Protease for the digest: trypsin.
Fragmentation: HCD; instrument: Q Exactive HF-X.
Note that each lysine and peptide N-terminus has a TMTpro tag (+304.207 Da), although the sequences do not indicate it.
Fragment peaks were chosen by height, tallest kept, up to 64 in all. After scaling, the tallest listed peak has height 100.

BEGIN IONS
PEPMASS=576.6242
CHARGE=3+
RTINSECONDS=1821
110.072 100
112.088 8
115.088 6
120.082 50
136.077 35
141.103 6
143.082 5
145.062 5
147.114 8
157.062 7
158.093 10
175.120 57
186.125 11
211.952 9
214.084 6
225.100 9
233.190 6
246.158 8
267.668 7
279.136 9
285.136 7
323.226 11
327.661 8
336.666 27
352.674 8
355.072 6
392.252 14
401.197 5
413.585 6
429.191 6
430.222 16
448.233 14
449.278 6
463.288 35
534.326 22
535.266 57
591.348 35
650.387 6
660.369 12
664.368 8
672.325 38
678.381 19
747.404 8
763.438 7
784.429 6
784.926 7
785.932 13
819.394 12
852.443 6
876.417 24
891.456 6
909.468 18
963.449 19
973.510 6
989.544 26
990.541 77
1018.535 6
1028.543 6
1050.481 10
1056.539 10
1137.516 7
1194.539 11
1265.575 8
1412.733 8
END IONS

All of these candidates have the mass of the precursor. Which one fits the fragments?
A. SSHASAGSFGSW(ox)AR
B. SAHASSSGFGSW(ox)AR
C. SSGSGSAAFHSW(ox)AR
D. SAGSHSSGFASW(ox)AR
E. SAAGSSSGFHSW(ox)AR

The peptide is SAAGSSSGFHSW(ox)AR (E).

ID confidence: strong, 90%
Labelled peaks:
| m/z | ion |
|---|---|
| 110.072 | Imm-H |
| 112.088 | Imm-R-NH3 |
| 115.088 | internal AA-CO |
| 120.082 | Imm-F |
| 143.082 | internal AA |
| 145.062 | internal GS |
| 158.093 | y1-NH3 |
| 175.120 | y1 |
| 225.100 | internal HS |
| 246.158 | y2 |
| 285.136 | internal FH |
| 327.661 | y5-H2O++ |
| 336.666 | y5++ |
| 392.252 | b1 |
| 401.197 | y6-H2O++ |
| 429.191 | internal SGFH |
| 430.222 | y3-H2O |
| 448.233 | y3 |
| 463.288 | b2 |
| 534.326 | b3 |
| 535.266 | y4 |
| 591.348 | b4 |
| 650.387 | a5 |
| 660.369 | b5-H2O |
| 672.325 | y5 |
| 678.381 | b5 |
| 747.404 | b6-H2O |
| 819.394 | y6 |
| 852.443 | b7 |
| 876.417 | y7 |
| 891.456 | b8-H2O |
| 909.468 | b8 |
| 963.449 | y8 |
| 1028.543 | a9 |
| 1050.481 | y9 |
| 1056.539 | b9 |
| 1137.516 | y10 |
| 1194.539 | y11 |
| 1265.575 | y12 |